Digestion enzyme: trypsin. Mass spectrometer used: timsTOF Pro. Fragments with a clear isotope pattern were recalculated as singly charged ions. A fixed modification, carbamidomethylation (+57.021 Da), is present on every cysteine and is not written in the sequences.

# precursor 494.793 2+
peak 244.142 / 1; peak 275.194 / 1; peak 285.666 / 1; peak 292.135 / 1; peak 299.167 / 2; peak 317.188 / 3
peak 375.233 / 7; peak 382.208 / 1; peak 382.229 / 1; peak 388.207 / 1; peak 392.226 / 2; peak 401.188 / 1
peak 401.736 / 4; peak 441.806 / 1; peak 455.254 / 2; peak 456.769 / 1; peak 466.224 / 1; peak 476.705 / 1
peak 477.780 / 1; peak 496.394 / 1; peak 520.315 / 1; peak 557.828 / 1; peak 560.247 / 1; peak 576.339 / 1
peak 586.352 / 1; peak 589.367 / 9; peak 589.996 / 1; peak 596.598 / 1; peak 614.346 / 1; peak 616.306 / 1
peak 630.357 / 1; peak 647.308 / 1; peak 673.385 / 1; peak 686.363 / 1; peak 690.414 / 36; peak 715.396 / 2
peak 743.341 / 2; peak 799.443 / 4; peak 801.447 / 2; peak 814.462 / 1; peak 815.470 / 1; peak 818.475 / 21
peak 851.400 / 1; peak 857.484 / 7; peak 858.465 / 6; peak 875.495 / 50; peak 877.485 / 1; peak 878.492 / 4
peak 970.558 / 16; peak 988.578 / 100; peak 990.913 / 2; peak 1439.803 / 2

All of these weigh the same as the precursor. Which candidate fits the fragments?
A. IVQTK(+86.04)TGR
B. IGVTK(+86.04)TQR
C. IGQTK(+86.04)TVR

Choose C, IGQTK(+86.04)TVR. b and y ions matched to peaks: 2 for A, 3 for B and 9 for C.

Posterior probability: 90%
Peak identities: 299.167 (b_3) | 375.233 (y_3) | 382.208 (b_4-H2O) | 586.352 (a_5) | 589.367 (y_4) | 614.346 (b_5) | 673.385 (y_5-NH3) | 690.414 (y_5) | 715.396 (b_6) | 801.447 (y_6-NH3) | 814.462 (b_7) | 818.475 (y_6) | 857.484 (y_7-H2O) | 858.465 (y_7-NH3) | 875.495 (y_7) | 988.578 (prec)